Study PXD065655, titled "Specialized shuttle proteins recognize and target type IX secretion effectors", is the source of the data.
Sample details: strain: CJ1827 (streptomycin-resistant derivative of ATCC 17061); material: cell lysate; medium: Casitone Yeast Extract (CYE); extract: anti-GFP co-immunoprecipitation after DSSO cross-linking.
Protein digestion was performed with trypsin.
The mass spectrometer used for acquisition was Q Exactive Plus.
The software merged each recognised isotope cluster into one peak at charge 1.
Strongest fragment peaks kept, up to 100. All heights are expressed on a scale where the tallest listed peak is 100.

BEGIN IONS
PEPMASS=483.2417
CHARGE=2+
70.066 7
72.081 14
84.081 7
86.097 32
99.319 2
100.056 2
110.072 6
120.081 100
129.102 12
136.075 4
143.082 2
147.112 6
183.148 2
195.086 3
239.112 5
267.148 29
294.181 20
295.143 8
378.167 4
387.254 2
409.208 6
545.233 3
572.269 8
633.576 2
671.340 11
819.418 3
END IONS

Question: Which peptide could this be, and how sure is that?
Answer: FFVYDFK - 0.99

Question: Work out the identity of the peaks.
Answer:
Imm-V 72.08
Imm-K-NH3 84.08
Imm-F 120.08
y1-H2O 129.10
Imm-Y 136.08
y1 147.11
a2 267.15
y2 294.18
b2 295.14
internal VYD 378.17
y3 409.21
y4 572.27
y5 671.34

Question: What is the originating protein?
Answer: Hypothetical lipoprotein (Fjoh_1704, A5FJ89), residues 82 to 88.

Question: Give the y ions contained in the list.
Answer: y1, y2, y3, y4 and y5.

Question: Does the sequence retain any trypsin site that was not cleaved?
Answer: Zero.